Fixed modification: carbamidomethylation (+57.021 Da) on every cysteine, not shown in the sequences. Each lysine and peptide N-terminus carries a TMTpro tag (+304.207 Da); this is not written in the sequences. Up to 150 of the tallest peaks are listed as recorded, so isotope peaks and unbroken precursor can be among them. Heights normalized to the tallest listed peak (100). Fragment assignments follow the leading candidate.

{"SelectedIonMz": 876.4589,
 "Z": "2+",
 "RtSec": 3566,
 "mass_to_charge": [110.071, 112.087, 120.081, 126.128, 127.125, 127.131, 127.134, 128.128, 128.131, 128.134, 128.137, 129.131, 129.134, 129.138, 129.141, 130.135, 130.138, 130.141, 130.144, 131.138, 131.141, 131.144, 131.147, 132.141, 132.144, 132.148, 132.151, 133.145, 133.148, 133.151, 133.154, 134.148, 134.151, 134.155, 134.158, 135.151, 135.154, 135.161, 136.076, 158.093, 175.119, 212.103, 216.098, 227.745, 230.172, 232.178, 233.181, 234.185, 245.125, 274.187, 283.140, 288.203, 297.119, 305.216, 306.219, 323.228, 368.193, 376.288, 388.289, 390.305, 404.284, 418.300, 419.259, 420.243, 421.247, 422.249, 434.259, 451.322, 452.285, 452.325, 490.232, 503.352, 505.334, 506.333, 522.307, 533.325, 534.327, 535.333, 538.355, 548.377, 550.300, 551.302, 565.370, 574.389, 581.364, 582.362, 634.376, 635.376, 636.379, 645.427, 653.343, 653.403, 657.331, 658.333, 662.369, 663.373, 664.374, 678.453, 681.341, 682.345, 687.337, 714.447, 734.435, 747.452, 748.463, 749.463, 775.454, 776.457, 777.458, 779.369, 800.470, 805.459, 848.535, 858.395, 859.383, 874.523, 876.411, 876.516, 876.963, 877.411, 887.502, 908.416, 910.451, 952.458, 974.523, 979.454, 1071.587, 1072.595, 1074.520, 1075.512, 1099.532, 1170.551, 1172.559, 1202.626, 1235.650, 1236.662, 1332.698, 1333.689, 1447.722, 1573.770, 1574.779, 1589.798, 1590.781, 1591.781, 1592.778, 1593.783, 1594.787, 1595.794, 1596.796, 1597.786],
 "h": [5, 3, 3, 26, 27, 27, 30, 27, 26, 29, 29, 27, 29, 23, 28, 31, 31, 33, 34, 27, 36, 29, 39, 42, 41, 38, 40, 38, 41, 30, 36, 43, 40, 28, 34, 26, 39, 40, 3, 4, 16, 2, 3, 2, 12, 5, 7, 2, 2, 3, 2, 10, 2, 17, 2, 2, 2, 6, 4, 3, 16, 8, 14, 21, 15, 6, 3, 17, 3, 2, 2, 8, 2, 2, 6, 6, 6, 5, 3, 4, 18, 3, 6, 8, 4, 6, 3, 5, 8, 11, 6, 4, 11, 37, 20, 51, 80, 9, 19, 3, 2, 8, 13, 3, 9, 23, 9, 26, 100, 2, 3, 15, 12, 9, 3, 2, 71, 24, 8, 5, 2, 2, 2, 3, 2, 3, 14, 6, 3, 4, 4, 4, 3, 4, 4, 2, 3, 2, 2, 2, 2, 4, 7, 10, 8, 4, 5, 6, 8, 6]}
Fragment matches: 451.322 = y1 +K, 582.362 = y2 +M, 653.403 = y3 +A, 800.470 = y4 +F, 887.502 = y5 +S, 1071.587 = y7 +PS, 1202.626 = y8 +M, 419.259 = b1 +N, 550.300 = b2 +M, 681.341 = b3 +M, 952.458 = b6 +PSS, 1099.532 = b7 +F, 636.379 = y3-NH3, 658.333 = y9-H2O^2, 522.307 = a2, 653.343 = a3, 120.081 = immonium F, 305.216 = tag ion, 126.128 = reporter, 127.125 = reporter, 127.131 = reporter, 127.134 = reporter, 128.128 = reporter, 128.131 = reporter, 128.134 = reporter, 128.137 = reporter, 129.131 = reporter, 129.134 = reporter, 129.138 = reporter, 129.141 = reporter, 130.135 = reporter, 130.138 = reporter, 130.141 = reporter, 130.144 = reporter, 131.138 = reporter, 131.141 = reporter, 131.144 = reporter, 131.147 = reporter, 132.141 = reporter, 132.144 = reporter, 132.148 = reporter, 132.151 = reporter, 133.145 = reporter, 133.148 = reporter, 133.151 = reporter, 133.154 = reporter, 134.148 = reporter, 134.151 = reporter, 134.155 = reporter, 134.158 = reporter, 135.151 = reporter, 135.154 = reporter, 135.161 = reporter, 306.219 = tag ion isotope, 452.325 = y1 isotope, 551.302 = b2 isotope, 682.345 = b3 isotope, 1072.595 = y7 isotope
Proposed peptide: NMMPSSFAMK (confidence 99%)
Mods: only the fixed ones
Molecular formula: C64[13C]14H128N14[15N]4O20S3
Calculated monoisotopic mass: 1750.9066 Da
Error: -1.9 ppm
Explained intensity: 61%
Bond coverage: 8 of 9
Species: Homo sapiens
Residues the ladder does not order: P4-S5

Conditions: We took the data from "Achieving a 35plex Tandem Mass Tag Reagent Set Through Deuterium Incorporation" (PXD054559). The biological material was derived from Homo sapiens. Recorded for this sample: material: cells. Digested with trypsin. Ion dissociation was performed by HCD.